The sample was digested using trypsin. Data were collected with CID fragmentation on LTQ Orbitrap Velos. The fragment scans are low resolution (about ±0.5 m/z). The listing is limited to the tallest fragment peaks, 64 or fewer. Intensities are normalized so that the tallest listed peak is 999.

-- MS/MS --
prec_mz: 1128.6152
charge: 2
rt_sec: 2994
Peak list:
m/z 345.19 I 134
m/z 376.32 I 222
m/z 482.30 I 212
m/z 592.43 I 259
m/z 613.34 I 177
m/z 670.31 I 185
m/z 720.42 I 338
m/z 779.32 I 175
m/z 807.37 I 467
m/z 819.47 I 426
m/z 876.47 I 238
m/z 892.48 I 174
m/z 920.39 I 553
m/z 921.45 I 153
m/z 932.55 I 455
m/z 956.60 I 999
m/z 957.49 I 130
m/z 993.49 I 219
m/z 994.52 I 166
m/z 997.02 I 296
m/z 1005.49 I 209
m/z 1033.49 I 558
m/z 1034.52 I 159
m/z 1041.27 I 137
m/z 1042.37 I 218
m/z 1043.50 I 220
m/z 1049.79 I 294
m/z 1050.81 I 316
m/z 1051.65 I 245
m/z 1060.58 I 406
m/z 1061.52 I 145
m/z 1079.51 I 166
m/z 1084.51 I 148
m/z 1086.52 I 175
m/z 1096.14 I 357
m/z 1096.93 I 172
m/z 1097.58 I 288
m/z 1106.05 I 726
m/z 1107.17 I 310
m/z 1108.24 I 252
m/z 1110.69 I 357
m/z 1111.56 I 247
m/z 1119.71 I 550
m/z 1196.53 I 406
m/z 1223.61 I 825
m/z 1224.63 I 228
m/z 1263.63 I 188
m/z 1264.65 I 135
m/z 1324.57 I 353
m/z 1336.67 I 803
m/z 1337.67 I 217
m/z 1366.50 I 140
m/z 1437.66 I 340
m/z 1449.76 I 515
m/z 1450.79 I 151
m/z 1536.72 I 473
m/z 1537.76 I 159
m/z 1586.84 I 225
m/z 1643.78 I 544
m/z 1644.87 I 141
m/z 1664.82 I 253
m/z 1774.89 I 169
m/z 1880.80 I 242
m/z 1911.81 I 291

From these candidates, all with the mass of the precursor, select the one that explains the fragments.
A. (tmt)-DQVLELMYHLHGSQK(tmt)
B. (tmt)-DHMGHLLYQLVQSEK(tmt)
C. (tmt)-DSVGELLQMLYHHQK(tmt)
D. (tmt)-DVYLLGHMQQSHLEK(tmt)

Result: B, (tmt)-DHMGHLLYQLVQSEK(tmt). The b and y ion matches total 7 for A, 28 for B, 6 for C and 10 for D.

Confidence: very high
What each peak is: 345.19 [b1]; 376.32 [y1]; 482.30 [b2]; 592.43 [y3]; 613.34 [b3]; 670.31 [b4]; 720.42 [y4]; 779.32 [a5]; 807.37 [b5]; 819.47 [y5]; 876.47 [b13(2+)]; 892.48 [a6]; 920.39 [b6]; 921.45 [b6 13C]; 932.55 [y6]; 956.60 [y14(2+)]; 1005.49 [a7]; 1033.49 [b7]; 1034.52 [b7 13C]; 1043.50 [y7-NH3]; 1060.58 [y7]; 1061.52 [y7 13C]; 1119.71 [precursor-H2O(2+)]; 1196.53 [b8]; 1223.61 [y8]; 1224.63 [y8 13C]; 1324.57 [b9]; 1336.67 [y9]; 1337.67 [y9 13C]; 1437.66 [b10]; 1449.76 [y10]; 1450.79 [y10 13C]; 1536.72 [b11]; 1537.76 [b11 13C]; 1586.84 [y11]; 1643.78 [y12]; 1644.87 [y12 13C]; 1664.82 [b12]; 1774.89 [y13]; 1880.80 [b14]